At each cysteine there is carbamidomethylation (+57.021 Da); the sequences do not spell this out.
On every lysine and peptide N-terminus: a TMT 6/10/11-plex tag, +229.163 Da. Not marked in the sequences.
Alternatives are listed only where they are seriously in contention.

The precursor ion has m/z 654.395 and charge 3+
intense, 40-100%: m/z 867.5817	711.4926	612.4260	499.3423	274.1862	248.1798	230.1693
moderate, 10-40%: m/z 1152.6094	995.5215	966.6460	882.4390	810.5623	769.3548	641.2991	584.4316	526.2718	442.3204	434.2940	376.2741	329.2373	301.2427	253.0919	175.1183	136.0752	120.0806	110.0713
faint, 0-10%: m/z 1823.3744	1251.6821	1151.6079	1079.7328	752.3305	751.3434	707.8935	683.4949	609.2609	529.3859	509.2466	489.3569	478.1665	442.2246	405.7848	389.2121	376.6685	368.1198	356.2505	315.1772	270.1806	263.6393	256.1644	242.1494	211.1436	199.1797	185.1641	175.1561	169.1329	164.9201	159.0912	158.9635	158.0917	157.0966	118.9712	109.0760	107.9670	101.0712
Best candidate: VLGIVVGVLLQDHDVR 99%
Modified residues: only the fixed ones
Bond coverage: 15 of 15
Source protein: CCR4-NOT transcription complex subunit 1 (Cnot1, Q6ZQ08)
Location: 1965-1980
Species: Mus musculus
Precursor neutral mass: 1960.163 Da
Fragment ions:
mz,ion
101.0712,Imm-Q
110.0713,Imm-H
157.0966,internal-VG
158.0917,y_1-NH3
175.1183,y_1
230.1693,cleaved tag
242.1494,internal-LQ
253.0919,internal-DH
256.1644,internal-VVG
263.6393,y_4(2+)
270.1806,internal-GIV
274.1862,y_2
301.2427,a_1
329.2373,b_1
368.1198,internal-DHD
376.6685,y_6-NH3(2+)
389.2121,y_3
442.3204,b_2
499.3423,b_3
509.2466,y_4-NH3
526.2718,y_4
584.4316,a_4
612.4260,b_4
641.2991,y_5
683.4949,a_5
711.4926,b_5
751.3434,y_6-H2O
752.3305,y_6-NH3
769.3548,y_6
810.5623,b_6
867.5817,b_7
882.4390,y_7
966.6460,b_8
995.5215,y_8
1079.7328,b_9
1151.6079,y_10

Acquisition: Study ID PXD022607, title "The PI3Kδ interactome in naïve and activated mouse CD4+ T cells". Species: Mus musculus. The sample: material: CD4+ T cell blasts; extract: streptavidin affinity purification; mixed: p110δ-AviTag vs control pull-down, unstimulated vs TCR-stimulated. The protein sample was treated with trypsin for digestion. The peptide ions were fragmented by HCD; the mass spectrometer was Q Exactive Plus.